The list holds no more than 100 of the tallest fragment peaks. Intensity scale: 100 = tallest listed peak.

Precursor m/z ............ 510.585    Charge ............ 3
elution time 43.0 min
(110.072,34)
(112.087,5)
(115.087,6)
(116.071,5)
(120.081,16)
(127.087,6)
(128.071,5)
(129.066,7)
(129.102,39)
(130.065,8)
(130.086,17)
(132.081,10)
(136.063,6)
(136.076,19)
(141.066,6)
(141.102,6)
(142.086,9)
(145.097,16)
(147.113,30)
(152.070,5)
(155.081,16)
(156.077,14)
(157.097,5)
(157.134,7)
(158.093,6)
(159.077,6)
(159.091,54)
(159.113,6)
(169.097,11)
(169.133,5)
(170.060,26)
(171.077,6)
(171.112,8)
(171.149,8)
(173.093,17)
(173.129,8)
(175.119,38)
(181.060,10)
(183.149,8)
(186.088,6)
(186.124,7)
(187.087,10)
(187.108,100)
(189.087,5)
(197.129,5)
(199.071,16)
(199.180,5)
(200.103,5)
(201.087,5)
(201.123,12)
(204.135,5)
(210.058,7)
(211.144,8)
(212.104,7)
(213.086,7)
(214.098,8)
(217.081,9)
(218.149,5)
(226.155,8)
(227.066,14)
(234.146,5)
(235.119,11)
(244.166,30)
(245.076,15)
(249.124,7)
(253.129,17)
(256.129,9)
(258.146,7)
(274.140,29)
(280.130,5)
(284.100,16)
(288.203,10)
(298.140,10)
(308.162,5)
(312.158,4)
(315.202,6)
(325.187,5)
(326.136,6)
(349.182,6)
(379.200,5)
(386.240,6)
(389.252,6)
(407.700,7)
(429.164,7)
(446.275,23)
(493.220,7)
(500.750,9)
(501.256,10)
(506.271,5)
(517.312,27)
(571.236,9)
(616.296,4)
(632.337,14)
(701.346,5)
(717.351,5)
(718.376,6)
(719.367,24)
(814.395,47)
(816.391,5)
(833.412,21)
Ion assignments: 147.11 y1, 244.17 y2, 315.20 y3, 386.24 y4, 616.30 y6, 814.40 y8, 407.70 y8^2+, 500.75 y9^2+, 245.08 b2, 129.10 y1-18, 130.09 y1-17, 226.16 y2-18, 227.07 b2-18, 326.14 b3-18, 217.08 a2, 501.26 y9^2+ isotope
Sequences that fit: {"EDVVSK[Carboxymethyl]PTDDAAPK": "likely, 75%", "something unlisted": "unlikely, 25%"}

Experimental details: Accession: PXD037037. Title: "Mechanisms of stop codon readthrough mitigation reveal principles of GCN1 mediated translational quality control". Species listed for the study: Caenorhabditis elegans and Homo sapiens. For digestion, trypsin was used. For these measurements the instrument was Q Exactive HF and fragmentation was done by HCD.